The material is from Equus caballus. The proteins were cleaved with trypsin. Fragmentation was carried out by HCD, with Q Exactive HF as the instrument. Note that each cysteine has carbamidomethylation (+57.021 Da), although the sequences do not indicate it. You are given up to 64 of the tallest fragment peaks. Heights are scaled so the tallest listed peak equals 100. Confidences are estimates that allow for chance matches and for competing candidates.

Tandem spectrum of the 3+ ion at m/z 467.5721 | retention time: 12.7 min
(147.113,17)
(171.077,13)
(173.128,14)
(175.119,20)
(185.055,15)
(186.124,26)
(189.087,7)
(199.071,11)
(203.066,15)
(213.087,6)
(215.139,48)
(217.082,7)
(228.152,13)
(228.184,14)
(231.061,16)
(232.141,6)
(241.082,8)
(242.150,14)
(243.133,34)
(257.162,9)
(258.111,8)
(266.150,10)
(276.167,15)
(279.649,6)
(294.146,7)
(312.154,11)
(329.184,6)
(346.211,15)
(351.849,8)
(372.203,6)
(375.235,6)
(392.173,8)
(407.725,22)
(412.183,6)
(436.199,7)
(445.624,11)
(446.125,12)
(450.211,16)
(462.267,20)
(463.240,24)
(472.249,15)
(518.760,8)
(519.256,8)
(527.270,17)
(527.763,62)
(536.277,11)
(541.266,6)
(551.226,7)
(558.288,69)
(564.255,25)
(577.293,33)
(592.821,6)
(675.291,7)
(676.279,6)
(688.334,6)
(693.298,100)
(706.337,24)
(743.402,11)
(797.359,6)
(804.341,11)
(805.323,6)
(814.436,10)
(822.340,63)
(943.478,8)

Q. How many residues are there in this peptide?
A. 13 amino acid residues.

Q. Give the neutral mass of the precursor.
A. A neutral mass of 1399.694 Da follows from (m/z − 1.00728) × 3.

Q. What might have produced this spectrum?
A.
* ESLQEAGKPDAQK	0.99

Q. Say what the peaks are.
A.
y5	558.288
y10-NH3²⁺	527.763
y9-H2O²⁺	463.240
y8²⁺	407.725
y10-H2O²⁺	527.270
y1	147.113
y3	346.211
y9²⁺	472.249
y10²⁺	536.277
y7	743.402
b2-H2O	199.071
b3-H2O	312.154
y8	814.436
y2-H2O	257.162
b10-H2O²⁺	519.256
int(EAG)	258.111
y9	943.478
a2	189.087
b2	217.082
y5-NH3	541.266
y3-NH3	329.184
y5²⁺	279.649
int(PDAQ)	412.183
y11²⁺	592.821
y7²⁺	372.203
Probably co-isolated: IEENGSMR (2+), giving y1 175.119, b2 243.133, y4 450.211, y5 564.255, y6 693.298, y7 822.340